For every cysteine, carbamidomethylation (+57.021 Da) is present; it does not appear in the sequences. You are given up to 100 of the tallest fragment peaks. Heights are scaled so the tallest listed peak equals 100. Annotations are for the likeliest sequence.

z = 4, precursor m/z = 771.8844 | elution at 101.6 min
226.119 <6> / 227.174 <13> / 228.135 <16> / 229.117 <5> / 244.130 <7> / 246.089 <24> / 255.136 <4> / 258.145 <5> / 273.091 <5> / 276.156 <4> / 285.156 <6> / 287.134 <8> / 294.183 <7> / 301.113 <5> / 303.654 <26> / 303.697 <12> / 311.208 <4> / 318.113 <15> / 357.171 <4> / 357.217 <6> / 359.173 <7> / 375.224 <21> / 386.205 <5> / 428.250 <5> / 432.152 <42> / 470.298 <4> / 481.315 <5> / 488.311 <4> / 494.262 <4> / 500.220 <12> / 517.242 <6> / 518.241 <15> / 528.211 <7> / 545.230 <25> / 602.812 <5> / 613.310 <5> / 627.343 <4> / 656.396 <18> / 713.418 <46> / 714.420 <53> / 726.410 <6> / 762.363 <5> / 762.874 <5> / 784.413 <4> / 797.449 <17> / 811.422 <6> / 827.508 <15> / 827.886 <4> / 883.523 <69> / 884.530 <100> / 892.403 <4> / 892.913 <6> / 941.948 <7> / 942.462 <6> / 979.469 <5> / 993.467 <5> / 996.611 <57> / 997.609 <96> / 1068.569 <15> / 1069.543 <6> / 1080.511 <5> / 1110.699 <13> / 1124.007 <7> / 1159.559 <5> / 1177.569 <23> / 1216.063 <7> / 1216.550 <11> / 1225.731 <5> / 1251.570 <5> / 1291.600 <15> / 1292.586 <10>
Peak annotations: 518.241 y4 | 602.812 y10++ | 762.363 y13++ | 827.886 y14++ | 892.403 y15++ | 941.948 y16++ | 1216.063 y21++ | 1251.570 y22++ | 227.174 b2 | 470.298 b5 | 500.220 y4-H2O | 784.413 y6-H2O
Putative IDs: {"LISGVLAGQDFTVEMFGDDSLSKRPMDR": 0.90}
Mods: none
Elemental formula: C133H214N36O44S2
Calculated mass: 3083.5056 Da
Error: +0.9 ppm
Explained intensity: 8%
Cleavages seen: 10 of 27
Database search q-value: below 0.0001
Observed mass: 3083.508 Da
Order taken from the database: S3-V5, G8-T12, F16-D18, D19-R24, P25-R28
Probable second peptide in the scan: DAMNIIGLGPAIVEK/2 at m/z 770.92, with 276.156 y2 | 318.113 b3 | 375.224 y3 | 432.152 b4 | 488.311 y4 | 656.396 y6 | 713.418 y7 | 883.523 y9 | 996.611 y10

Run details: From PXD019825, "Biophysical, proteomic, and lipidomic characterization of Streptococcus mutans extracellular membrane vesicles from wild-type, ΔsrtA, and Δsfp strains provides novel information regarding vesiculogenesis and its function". Source species: Streptococcus mutans serotype C. Experimental condition: material: cytoplasmic membrane; medium: Terleckyj defined medium; genotype: wild type. The protease used was trypsin. Run on Q Exactive HF.